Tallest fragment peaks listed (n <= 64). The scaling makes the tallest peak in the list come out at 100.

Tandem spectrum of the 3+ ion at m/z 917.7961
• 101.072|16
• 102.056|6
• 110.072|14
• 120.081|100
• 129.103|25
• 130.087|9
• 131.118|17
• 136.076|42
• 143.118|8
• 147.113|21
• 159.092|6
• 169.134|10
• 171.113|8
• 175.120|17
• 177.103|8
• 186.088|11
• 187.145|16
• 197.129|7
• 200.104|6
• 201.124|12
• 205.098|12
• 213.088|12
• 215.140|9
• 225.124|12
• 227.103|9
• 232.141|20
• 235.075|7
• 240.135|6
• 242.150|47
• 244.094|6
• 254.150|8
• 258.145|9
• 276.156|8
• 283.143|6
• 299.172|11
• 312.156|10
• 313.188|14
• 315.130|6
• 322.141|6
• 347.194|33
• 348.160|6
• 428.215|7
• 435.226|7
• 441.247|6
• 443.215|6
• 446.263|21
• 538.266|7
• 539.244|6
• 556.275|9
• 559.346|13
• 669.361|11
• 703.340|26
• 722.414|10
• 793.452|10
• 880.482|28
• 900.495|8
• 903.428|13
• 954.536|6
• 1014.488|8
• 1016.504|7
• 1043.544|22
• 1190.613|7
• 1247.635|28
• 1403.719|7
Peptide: LQAGADISM[Oxidation]IGQFGVGFYSAYLVAEK
Confidence: very high
Close rivals: none close
Molecular formula: C126H191N29O38S | Calculated monoisotopic mass: 2750.3626 Da | Precursor error: +1.4 ppm | Bonds covered: 19 of 25 | Precursor neutral mass: 2750.366 Da | Cleavage: one end was not made by the enzyme | Order not fixed by the main ion series: L1-Q2, G4-A5, S8-M9, G11-F13, G14-V15
Peak assignments:
101.07: immonium Q
102.06: immonium E
120.08: immonium F
129.10: y1-H2O
130.09: y1-NH3
136.08: immonium Y
143.12: internal IG-CO
147.11: y1
171.11: internal IG
177.10: internal FG-CO
186.09: internal GQ
200.10: internal QA
201.12: internal IS
205.10: internal FG
225.12: b2-NH3
235.08: internal SM[Oxidation]
242.15: b2
244.09: internal GAD
258.15: y2-H2O
276.16: y2
299.17: internal IGQ
313.19: b3
315.13: internal AGAD
322.14: internal YSA
347.19: y3
348.16: internal ISM[Oxidation]
435.23: internal SAYL
441.25: b5
446.26: y4
538.27: b6-H2O
539.24: b6-NH3
556.28: b6
559.35: y5
669.36: b7
722.41: y6
793.45: y7
880.48: y8
903.43: b9
1016.50: b10
1043.54: y9
1190.61: y10
1247.64: y11
1403.72: y13

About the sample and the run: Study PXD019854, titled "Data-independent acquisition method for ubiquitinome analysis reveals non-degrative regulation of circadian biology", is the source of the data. This one is from Homo sapiens. Conditions of this sample: strain: U2OS; material: cells; treatment: MG132 (proteasome inhibitor); dose: 10 µM; time: 4 h; medium: DMEM with 10% fetal bovine serum; extract: diGly (K-ε-GG) antibody enrichment; fraction: pool P2. Proteins were digested with trypsin. Fragmentation by HCD; spectra measured on Q Exactive.